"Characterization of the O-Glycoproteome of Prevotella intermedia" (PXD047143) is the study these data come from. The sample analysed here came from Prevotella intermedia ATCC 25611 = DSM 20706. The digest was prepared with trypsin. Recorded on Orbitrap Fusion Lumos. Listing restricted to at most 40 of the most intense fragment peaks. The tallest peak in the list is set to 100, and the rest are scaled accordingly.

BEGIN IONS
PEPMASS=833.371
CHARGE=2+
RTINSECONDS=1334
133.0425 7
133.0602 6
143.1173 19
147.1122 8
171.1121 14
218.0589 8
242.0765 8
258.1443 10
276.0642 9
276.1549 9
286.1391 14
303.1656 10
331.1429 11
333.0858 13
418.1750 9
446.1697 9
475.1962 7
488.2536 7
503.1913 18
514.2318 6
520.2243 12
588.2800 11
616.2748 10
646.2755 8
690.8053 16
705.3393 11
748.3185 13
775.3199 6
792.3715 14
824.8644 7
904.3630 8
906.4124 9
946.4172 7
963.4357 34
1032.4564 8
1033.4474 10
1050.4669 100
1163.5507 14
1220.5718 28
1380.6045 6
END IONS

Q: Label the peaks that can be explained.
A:
147.11  y_1 +K
276.15  y_2 +E
520.22  y_4 +DE
705.34  y_6 +GK
792.37  y_7 +S
906.41  y_8 +N
963.44  y_9 +G
1050.47  y_10 +S
1163.55  y_11 +I
1220.57  y_12 +G
1380.60  y_13 +C[+57.0215]
690.81  y_13(2+)
748.32  y_14(2+) +D
171.11  b_2 +GL
286.14  b_3 +D
446.17  b_4 +C[+57.0215]
503.19  b_5 +G
616.27  b_6 +I
946.42  y_9-NH3
1032.46  y_10-H2O
1033.45  y_10-NH3
143.12  a_2
258.14  a_3
418.18  a_4
475.20  a_5
588.28  a_6
824.86  prec-NH3(2+)
218.06  internal C[+57.0215]G
276.06  internal DC[+57.0215]
331.14  internal C[+57.0215]GI
333.09  internal DC[+57.0215]G
133.04  imm C(cam)

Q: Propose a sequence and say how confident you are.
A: {"GLDC[+57.0215]GISGNSGKDEEK": "99%"}

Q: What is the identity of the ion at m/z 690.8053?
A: The annotation at m/z 690.8053 is y_13(2+), which stands for the last 13 residues (CGISGNSGKDEEK), charge 2+.